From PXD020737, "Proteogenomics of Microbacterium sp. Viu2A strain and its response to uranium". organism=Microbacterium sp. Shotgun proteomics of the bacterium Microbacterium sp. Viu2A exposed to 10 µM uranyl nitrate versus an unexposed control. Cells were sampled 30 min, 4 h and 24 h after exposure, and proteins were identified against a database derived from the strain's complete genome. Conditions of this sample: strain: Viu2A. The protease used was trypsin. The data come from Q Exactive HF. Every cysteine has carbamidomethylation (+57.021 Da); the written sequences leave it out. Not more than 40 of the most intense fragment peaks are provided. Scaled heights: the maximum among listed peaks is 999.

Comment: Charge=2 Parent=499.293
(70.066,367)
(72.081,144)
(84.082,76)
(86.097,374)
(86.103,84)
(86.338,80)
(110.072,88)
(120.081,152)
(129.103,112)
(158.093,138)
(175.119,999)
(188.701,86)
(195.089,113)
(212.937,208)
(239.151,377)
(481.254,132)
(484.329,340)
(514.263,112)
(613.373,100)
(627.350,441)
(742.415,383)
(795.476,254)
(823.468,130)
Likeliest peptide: VREELPVR
Match confidence: confident
Next best: none
Modified residues: none; Formula: C43H76N14O13; Matched intensity: 79%; Bonds covered: 5 of 7; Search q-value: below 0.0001; Stretches of unproven order: V1-R2, P6-V7
What each peak is:
(70.066,367) immonium P
(72.081,144) immonium V
(84.082,76) n/a
(86.097,374) immonium L/I
(86.103,84) n/a
(86.338,80) n/a
(110.072,88) n/a
(120.081,152) n/a
(129.103,112) n/a
(158.093,138) y1-NH3
(175.119,999) y1
(188.701,86) n/a
(195.089,113) n/a
(212.937,208) n/a
(239.151,377) b2-NH3
(481.254,132) n/a
(484.329,340) y4
(514.263,112) b4
(613.373,100) y5
(627.350,441) b5
(742.415,383) y6
(795.476,254) a7
(823.468,130) b7